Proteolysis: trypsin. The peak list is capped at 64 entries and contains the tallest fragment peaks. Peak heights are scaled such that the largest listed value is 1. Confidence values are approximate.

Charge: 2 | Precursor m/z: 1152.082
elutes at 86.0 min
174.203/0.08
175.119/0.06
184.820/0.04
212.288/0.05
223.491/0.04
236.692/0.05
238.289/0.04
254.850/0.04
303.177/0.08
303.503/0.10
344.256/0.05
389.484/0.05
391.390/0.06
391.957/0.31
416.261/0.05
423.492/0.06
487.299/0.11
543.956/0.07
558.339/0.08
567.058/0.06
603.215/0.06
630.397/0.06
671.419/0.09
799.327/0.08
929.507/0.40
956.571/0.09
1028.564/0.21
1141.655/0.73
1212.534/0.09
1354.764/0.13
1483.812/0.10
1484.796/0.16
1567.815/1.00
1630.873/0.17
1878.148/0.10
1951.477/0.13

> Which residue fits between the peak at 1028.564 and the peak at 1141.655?
The distance between the peaks is 113.091, which fits the residue mass of leucine or isoleucine (L/I), 113.084.

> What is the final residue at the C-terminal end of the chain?
Residue: arginine (R).

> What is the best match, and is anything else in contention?
DGVSEGQFENVLVEELAAIQR (confident)

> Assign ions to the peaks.
1141.66 (y(10)), 929.51 (y(8)), 1028.56 (y(9)), 1630.87 (y(14)), 1354.76 (y(12)), 487.30 (y(4)), 1483.81 (y(13)), 671.42 (y(6)), 303.18 (y(2)), 558.34 (y(5)), 175.12 (y(1)), 416.26 (y(3))

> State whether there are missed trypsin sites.
No missed cleavages.

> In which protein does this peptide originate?
Eukaryotic translation initiation factor 2c,putative (A0A3Q0KTQ4), residues 750 to 770.